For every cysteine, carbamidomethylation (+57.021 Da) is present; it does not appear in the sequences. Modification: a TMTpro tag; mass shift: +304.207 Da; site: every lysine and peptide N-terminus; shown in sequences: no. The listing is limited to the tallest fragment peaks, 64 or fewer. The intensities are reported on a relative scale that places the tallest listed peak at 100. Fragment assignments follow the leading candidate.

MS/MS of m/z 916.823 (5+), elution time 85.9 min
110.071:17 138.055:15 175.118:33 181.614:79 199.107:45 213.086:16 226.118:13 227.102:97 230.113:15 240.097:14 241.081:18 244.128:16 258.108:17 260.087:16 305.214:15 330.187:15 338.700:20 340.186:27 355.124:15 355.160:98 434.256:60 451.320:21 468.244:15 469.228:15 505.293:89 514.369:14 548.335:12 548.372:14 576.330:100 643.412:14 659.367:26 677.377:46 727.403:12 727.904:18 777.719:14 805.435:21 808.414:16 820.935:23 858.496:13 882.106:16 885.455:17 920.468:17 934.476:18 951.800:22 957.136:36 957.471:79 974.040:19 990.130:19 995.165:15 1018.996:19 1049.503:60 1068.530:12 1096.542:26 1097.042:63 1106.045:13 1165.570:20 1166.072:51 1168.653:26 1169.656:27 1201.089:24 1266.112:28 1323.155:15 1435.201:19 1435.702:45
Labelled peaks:
- b3, 576.330
- internal PEQ, 355.160
- b2, 505.293
- b1, 434.256
- b7, 1049.503
- b19-H2O++, 1166.072
- b4, 677.377
- y1, 175.118
- y10 isotope, 1169.656
- internal LPE, 340.186
- b4-H2O, 659.367
- y10, 1168.653
- b5, 805.435
- b6, 934.476
- y12++ isotope, 727.904
- Imm-H, 110.071
- internal AAT, 244.128
- whole tag, 305.214
- internal PEQL, 468.244
- internal PELE, 469.228
- y4, 514.369
- y5, 643.412
- internal AAT-H2O, 226.118
- a3, 548.335
- y12++, 727.403
Proposed peptides:
1. EAATQEDPEQLPELEAHGVS(+79.97)ES(+79.97)EGEERPVAEEEILLR - 90%
From protein: U3 small nucleolar RNA-associated protein 14 homolog A (UTP14A, Q9BVJ6) | Position in protein: 386-422 | Species: Homo sapiens | Order not shown by the fragments: P8-E25, E26-R27, P28-E32

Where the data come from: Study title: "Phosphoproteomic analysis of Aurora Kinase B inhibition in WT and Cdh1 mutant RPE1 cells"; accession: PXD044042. Sample species: Homo sapiens. Experimental condition: strain: RPE1; material: cells; tmt mix: wild type and Cdh1 mutant, barasertib and untreated. The enzyme used for digestion was trypsin. MS2 spectra: HCD, acquired on Orbitrap Eclipse.